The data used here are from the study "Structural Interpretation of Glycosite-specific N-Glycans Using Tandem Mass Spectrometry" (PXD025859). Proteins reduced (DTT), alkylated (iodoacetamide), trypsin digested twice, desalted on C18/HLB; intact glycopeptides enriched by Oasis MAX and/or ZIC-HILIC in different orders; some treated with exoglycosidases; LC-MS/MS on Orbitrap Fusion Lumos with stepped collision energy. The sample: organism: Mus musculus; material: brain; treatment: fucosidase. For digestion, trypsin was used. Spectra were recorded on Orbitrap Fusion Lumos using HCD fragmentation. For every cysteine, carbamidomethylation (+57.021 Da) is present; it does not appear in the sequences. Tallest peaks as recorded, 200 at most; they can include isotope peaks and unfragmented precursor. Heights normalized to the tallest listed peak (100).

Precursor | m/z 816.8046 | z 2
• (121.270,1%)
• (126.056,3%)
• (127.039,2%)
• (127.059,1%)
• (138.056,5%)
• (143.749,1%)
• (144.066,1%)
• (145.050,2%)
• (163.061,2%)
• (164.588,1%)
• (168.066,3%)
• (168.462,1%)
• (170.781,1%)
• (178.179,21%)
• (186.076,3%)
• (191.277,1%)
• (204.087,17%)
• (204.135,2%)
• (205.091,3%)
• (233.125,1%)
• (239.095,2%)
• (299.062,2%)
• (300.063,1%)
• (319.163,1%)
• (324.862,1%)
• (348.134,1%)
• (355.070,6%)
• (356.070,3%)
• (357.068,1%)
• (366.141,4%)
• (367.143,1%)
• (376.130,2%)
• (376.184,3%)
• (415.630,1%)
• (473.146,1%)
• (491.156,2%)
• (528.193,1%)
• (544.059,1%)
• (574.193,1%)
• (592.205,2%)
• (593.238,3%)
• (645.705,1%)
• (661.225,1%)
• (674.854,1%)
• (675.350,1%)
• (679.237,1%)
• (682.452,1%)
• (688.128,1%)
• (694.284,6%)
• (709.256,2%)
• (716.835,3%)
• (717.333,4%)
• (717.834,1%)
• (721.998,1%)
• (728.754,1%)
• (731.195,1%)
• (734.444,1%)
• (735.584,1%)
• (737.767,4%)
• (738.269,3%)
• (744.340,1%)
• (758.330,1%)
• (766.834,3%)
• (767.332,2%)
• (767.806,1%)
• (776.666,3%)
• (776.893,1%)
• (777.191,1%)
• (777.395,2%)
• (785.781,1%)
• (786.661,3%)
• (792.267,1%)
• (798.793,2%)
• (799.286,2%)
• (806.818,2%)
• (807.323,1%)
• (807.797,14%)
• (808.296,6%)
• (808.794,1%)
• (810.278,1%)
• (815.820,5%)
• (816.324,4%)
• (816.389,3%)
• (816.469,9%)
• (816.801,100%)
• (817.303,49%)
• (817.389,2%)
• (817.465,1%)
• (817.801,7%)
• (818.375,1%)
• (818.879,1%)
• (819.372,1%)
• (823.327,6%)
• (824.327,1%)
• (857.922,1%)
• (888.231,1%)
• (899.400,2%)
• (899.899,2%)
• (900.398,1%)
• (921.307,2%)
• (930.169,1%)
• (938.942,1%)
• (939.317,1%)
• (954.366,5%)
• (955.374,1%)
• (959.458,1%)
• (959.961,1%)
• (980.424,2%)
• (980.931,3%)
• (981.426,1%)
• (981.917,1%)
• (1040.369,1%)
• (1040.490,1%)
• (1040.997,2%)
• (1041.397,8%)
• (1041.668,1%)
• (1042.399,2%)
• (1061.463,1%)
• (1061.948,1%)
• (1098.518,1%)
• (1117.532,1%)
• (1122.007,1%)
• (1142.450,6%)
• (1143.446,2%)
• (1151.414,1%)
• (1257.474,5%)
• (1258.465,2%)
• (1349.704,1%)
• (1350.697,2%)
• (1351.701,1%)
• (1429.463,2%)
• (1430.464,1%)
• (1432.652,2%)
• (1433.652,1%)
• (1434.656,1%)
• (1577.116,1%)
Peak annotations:
204.135: y2
319.163: y3
376.184: y4
593.238: y6
694.284: y7
823.327: y8
954.366: y9
1041.397: y10
1142.450: y11
1257.474: y12
709.256: y13++
737.767: y14++
376.130: b4
491.156: b5
592.205: b6
679.237: b7
810.278: b8
939.317: b9
1040.369: b10
1429.463: b14
473.146: b5-H2O
574.193: b6-H2O
661.225: b7-H2O
792.267: b8-H2O
921.307: b9-H2O
348.134: a4
807.797: precursor-H2O++
816.801: precursor++
738.269: y14++ isotope
808.296: precursor-H2O++ isotope
808.794: precursor-H2O++ 2nd isotope
817.303: precursor++ isotope
817.801: precursor++ 2nd isotope
824.327: y8 isotope
955.374: y9 isotope
1042.399: y10 isotope
1143.446: y11 isotope
1430.464: b14 isotope
Sequence: GTGCDTSMETGCGDGK, probability 0.99
Modifications: only the fixed ones
Matched intensity: 56%
Bond coverage: 12 of 15
From protein: Teneurin-4 (Tenm4, Q3UHK6)
Position in protein: 829-844